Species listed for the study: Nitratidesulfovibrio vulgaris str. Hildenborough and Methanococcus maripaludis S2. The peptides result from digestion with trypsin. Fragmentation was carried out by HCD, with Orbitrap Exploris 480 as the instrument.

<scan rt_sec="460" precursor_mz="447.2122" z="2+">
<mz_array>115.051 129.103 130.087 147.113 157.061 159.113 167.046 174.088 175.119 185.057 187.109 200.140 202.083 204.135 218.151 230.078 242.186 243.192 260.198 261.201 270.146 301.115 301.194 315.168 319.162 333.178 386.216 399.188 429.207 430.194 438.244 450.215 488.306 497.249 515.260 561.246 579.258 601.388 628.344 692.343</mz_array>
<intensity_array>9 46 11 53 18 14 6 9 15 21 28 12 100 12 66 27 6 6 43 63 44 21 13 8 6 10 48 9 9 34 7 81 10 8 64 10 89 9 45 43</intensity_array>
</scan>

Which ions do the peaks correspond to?
175.119: y1 +R | 450.215: y4 +GM(+15.99)A | 579.258: y5 +E | 692.343: y6 +I | 202.083: b2 +SN | 315.168: b3 +I | 386.216: y4-CH4SO | 515.260: y5-CH4SO | 561.246: y5-H2O | 628.344: y6-CH4SO | 185.057: b2-NH3 | 174.088: a2

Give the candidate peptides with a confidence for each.
SNIEGM(+15.99)AR
How sure: firm

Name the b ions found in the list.
b2 and b3.